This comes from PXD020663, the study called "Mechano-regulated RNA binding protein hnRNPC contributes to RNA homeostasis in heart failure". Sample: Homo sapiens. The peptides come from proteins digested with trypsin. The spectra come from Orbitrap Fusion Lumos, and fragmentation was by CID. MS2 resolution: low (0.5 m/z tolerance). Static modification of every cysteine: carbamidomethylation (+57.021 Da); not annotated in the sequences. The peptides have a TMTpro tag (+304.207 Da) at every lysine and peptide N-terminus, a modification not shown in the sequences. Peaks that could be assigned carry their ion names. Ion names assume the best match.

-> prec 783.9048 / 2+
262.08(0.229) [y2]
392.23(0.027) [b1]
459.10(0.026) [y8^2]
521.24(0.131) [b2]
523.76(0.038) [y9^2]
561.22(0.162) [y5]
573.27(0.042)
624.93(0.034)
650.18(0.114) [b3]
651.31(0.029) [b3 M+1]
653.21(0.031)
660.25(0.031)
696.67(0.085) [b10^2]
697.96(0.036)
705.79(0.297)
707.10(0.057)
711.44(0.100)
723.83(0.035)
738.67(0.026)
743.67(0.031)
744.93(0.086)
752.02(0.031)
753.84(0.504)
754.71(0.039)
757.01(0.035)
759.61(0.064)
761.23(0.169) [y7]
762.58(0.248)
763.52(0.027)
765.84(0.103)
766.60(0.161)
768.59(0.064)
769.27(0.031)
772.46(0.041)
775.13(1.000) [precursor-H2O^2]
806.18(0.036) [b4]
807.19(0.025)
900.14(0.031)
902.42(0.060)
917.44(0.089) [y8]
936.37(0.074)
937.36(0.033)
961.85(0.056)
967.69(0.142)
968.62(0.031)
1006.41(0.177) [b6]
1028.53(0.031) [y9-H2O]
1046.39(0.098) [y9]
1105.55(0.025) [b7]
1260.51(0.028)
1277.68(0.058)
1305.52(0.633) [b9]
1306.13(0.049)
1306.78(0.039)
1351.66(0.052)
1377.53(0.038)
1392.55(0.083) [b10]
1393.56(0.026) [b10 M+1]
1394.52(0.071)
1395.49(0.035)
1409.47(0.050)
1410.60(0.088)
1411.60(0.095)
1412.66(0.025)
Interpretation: SEERAEVAESR
Confidence: secure, 99%
Next best: nothing close
Monoisotopic mass: 1565.7970 Da
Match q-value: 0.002
Neutral mass: 1565.795 Da
Residues whose order the peaks leave open: A5-E6, A8-E9